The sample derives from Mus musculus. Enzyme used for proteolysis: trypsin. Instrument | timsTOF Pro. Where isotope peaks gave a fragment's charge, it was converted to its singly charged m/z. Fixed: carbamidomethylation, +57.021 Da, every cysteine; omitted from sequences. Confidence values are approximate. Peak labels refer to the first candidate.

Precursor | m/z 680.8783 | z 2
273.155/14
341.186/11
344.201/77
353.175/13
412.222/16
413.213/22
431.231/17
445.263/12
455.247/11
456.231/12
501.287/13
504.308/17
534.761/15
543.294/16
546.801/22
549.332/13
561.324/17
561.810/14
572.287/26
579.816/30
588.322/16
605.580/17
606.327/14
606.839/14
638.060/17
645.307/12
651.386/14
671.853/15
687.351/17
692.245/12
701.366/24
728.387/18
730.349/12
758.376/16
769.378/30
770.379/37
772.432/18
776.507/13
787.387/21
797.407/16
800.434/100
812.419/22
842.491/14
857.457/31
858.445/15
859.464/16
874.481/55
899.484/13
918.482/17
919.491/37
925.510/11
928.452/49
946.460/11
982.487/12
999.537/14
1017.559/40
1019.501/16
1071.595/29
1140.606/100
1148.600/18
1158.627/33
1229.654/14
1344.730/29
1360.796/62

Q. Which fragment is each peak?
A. {"504.308": "y4", "561.324": "y5", "431.231": "y9++", "918.482": "y10", "1017.559": "y11", "1148.600": "y12", "344.201": "b3", "701.366": "b8", "800.434": "b9", "857.457": "b10", "1071.595": "b11", "1158.627": "b12", "579.816": "b12++", "1229.654": "b13", "999.537": "y11-H2O", "1140.606": "b12-H2O", "606.327": "b13-H2O++"}

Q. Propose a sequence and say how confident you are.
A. VIMVGSGGVGK(hib)SAL
Confidence in the match: fairly high, 90%

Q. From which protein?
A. Ras-related protein Ral-A (Rala, P63321), residues 17 to 30; it is shared, with other genes numbering 1.

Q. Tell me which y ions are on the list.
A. y4, y5, y9, y10, y11 and y12.

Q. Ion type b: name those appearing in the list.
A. b3, b8, b9, b10, b11, b12 and b13.